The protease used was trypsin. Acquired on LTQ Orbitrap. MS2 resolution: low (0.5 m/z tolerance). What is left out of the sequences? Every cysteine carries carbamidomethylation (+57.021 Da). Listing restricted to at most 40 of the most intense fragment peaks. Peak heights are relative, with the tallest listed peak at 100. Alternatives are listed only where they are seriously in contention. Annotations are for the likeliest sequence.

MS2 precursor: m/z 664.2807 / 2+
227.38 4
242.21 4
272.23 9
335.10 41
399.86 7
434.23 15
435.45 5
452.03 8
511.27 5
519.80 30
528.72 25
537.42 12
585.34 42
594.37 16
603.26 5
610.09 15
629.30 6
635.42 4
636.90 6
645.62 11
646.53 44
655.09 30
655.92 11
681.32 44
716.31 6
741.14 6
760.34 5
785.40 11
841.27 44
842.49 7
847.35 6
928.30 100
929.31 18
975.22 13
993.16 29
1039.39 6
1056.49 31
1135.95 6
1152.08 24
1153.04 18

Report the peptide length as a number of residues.
Number of residues: 11.

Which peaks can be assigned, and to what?
| m/z | ion |
|---|---|
| 272.23 | b3+ |
| 335.10 | y2+ |
| 434.23 | y3+ |
| 519.80 | y8-H2O++ |
| 528.72 | y8++ |
| 585.34 | y9++ |
| 594.37 | y4+ |
| 629.30 | b6-H2O+ |
| 655.09 | parent-H2O++ |
| 681.32 | y5+ |
| 716.31 | b7-H2O+ |
| 841.27 | y6+ |
| 928.30 | y7+ |
| 929.31 | y7+ isotope |
| 975.22 | b9-H2O+ |
| 993.16 | b9+ |
| 1039.39 | y8-NH3+ |
| 1056.49 | y8+ |

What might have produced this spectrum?
SALQSCSCVCR, 99%

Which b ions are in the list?
b3 and b9.